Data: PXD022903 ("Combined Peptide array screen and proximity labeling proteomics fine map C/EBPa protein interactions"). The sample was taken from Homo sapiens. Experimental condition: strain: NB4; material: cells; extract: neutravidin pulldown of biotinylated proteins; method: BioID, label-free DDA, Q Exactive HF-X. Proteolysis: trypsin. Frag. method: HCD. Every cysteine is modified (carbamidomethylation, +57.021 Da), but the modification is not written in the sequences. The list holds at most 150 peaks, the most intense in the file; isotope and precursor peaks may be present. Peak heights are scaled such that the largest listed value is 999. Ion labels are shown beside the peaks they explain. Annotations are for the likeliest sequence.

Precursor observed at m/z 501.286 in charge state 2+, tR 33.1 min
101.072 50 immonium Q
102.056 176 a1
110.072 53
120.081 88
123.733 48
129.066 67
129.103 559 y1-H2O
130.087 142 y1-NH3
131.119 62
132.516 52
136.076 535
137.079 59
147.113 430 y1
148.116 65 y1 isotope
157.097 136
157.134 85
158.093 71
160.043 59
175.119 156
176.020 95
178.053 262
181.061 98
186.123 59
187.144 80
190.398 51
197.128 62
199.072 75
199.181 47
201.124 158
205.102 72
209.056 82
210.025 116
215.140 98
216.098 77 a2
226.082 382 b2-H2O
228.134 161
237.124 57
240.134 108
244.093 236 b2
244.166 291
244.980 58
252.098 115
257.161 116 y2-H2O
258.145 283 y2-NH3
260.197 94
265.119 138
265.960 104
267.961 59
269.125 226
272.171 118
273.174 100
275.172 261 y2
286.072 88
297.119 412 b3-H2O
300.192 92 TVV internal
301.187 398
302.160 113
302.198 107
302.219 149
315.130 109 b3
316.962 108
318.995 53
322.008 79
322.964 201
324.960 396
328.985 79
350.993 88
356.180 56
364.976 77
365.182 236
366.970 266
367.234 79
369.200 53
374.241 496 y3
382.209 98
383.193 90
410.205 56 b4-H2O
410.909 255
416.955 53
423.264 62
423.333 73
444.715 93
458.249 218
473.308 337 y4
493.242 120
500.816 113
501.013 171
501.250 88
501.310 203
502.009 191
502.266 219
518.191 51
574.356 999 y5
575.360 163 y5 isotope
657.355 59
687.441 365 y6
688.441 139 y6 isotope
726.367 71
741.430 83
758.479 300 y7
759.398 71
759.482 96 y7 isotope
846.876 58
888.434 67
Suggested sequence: ENALTVVQK
Posterior probability: 99%
Modified residues: none
Formula: C43H76N12O15
Monoisotopic mass: 1000.5553 Da
Intensity explained: 40%
Bond coverage: 7 of 8
Organism: Homo sapiens
Neutral mass: 1000.557 Da
Order taken from the database: E1-N2